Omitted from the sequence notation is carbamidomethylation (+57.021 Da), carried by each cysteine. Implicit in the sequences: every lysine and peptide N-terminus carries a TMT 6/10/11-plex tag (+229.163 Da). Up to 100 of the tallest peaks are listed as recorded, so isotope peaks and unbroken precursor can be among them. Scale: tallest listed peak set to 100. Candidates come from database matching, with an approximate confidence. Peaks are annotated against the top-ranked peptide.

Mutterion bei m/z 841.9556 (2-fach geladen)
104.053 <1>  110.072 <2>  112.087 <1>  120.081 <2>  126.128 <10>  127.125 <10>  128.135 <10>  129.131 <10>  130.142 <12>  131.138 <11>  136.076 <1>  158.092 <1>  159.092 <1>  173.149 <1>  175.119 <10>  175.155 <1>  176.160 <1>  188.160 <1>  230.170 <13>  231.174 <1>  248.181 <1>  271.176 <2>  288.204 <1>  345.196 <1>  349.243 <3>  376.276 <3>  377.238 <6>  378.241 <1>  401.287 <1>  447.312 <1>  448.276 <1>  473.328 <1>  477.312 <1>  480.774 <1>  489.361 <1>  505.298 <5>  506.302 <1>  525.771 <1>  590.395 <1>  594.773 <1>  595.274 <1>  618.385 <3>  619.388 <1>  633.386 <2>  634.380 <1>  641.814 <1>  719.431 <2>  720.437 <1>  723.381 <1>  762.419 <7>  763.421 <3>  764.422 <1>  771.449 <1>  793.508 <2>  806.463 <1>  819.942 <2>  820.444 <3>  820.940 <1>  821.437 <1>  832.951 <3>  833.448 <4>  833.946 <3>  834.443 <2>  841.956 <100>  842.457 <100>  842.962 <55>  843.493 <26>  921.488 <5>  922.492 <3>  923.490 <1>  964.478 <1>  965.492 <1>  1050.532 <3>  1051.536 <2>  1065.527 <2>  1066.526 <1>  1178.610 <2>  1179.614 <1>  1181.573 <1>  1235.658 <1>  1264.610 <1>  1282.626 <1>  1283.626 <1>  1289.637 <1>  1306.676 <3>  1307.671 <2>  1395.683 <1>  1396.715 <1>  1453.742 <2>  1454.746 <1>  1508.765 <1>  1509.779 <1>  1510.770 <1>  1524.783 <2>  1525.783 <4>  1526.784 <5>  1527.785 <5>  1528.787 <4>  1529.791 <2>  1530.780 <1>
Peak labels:
- y1 +R, 175.119
- y2 +L, 288.204
- y3 +L, 401.287
- y6 +EMT, 762.419
- y8 +SD, 964.478
- y9 +T, 1065.527
- y10 +L, 1178.610
- y11 +Q, 1306.676
- b1 +F, 377.238
- b2 +Q, 505.298
- b3 +L, 618.385
- b4 +T, 719.431
- b5 +S, 806.463
- b6 +D, 921.488
- b7 +E, 1050.532
- b8 +M, 1181.573
- b9 +T, 1282.626
- y1-NH3, 158.092
- y2-NH3, 271.176
- y11-NH3, 1289.637
- b9-H2O, 1264.610
- a1, 349.243
- parent-H2O++, 832.951
- parent-NH3++, 833.448
- parent++, 841.956
- immonium M, 104.053
- immonium R-NH3, 112.087
- immonium F, 120.081
- cleaved tag, 230.170
- tag reporter, 126.128
- tag reporter, 127.125
- tag reporter, 128.135
- tag reporter, 129.131
- tag reporter, 130.142
- tag reporter, 131.138
- cleaved tag 13C, 231.174
- b1 13C, 378.241
- b2 13C, 506.302
- b3 13C, 619.388
- b4 13C, 720.437
- y6 13C, 763.421
- y6 13C2, 764.422
- parent-NH3++ 13C, 833.946
- parent-NH3++ 13C2, 834.443
- parent++ 13C, 842.457
- parent++ 13C2, 842.962
- b6 13C, 922.492
- b6 13C2, 923.490
- b7 13C, 1051.536
- y9 13C, 1066.526
- y10 13C, 1179.614
- b9 13C, 1283.626
- y11 13C, 1307.671
Candidate peptides:
1. FQLTSDEMTLLR - high
Mods: only the fixed ones
Molecular formula: C71[13C]4H124N17[15N]O23S
Theoretical neutral mass: 1681.8912 Da
Share of listed intensity explained: 82%
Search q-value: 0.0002
From protein: Conserved oligomeric Golgi complex subunit 6 (Cog6, Q68FP9)
Location: 160-171
Species: Rattus norvegicus
Precursor neutral mass: 1681.897 Da

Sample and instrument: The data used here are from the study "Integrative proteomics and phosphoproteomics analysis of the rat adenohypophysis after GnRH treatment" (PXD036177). The biological material was derived from Rattus norvegicus. Cleaved with trypsin. Run on Q Exactive HF, fragmented with HCD.